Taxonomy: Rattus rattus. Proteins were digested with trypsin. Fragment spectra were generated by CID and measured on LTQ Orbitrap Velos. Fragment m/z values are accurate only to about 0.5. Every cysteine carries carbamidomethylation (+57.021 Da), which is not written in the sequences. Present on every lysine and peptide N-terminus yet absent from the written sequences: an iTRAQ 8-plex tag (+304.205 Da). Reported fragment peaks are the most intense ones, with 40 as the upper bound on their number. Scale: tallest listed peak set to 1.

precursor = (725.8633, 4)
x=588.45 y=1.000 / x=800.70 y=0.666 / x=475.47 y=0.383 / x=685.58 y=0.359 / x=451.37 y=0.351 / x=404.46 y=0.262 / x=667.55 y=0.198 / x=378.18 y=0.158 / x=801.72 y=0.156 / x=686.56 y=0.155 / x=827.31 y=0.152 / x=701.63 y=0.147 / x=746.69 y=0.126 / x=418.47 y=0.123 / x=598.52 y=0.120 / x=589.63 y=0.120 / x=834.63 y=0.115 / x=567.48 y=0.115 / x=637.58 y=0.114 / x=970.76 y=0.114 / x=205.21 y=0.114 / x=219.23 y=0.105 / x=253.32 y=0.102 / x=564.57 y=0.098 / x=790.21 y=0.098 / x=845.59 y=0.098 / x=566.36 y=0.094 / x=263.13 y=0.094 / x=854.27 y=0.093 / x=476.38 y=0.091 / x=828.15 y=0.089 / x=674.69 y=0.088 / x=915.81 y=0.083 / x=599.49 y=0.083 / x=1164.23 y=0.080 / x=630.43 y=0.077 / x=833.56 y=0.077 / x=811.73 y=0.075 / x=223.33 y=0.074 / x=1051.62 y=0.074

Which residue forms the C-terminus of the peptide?
Lysine (K)

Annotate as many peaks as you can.
ion	m/z
y1 +K	451.37
y2 +D	566.36
y3 +A	637.58
y5 +HA	845.59
y12^2	827.31
b1 +V	404.46
b2 +A	475.47
b3 +I	588.45
b4 +L	701.63
b5 +V	800.70
b6 +D	915.81
b2 iso1	476.38
b3 iso1	589.63
b5 iso1	801.72

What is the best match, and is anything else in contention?
VAILVDDM[Oxidation]ADTCGTICHAADK (confidence 0.99)

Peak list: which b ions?
b1, b2, b3, b4, b5 and b6.

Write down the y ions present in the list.
y1, y2, y3, y5 and y12.

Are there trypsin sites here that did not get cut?
Missed sites: 0.

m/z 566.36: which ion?
What appears at m/z 566.36 is y2, namely the last 2 residues (DK), charge 1+.